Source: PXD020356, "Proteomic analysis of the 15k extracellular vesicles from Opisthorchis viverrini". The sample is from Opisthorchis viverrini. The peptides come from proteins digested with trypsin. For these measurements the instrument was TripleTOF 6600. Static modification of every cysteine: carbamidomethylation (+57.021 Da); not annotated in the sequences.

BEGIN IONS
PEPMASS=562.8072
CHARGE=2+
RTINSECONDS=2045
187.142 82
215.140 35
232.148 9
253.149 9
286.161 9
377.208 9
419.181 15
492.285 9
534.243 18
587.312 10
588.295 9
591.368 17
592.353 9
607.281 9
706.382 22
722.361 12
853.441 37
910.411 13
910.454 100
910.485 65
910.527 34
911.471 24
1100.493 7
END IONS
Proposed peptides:
1) TIGFDVFLGR 0.99
Monoisotopic mass: 1123.6026 Da
Precursor mass error: -2.4 ppm
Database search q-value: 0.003
Precursor neutral mass: 1123.600 Da
Residues whose order the peaks leave open: T1-I2, F7-R10
Fragment matches: 187.14 a2, 215.14 b2, 492.29 y4, 591.37 y5, 706.38 y6, 853.44 y7, 910.49 y8